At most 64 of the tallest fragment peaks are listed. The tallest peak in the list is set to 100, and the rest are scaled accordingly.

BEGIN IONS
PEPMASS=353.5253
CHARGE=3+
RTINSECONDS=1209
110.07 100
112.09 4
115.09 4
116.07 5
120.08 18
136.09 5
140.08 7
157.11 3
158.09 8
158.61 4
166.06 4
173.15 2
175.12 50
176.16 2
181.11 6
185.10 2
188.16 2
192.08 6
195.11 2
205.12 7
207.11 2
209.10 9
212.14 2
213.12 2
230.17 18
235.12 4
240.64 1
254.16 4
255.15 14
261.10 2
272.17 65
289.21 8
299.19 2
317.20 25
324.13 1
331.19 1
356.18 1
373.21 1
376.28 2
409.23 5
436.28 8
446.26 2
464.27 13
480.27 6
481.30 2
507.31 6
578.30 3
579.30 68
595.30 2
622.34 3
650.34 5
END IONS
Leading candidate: [+229.1629]-SFDAHPR, 99%
Elemental formula: C44[13C]4H72N13[15N]O13
Monoisotopic mass: 1057.5508 Da
Mass error: +3.1 ppm
Cleavages seen: 6 of 6
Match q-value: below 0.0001
Peak annotations: 110.07: imm H, 579.30: b3, 272.17: y2, 175.12: y1, 317.20: b1, 230.17: intact tag, 120.08: imm F, 255.15: y2-17, 464.27: b2, 209.10: int. AH, 289.21: a1, 158.09: y1-17, 436.28: a2, 205.12: y3(2+), 480.27: y4, 181.11: int. AH-28, 409.23: y3, 650.34: b4, 254.16: y2-18, 112.09: imm R-17, 235.12: int. HP, 622.34: a4, 157.11: y1-18, 446.26: b2-18, 595.30: y5, 324.13: int. DAH, 240.64: y4(2+)

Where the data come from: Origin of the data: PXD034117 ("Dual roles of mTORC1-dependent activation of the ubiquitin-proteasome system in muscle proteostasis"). This one is from Mus musculus. Sample details: material: skeletal muscle. The sample was digested using trypsin. Note that the instrument was Q Exactive HF.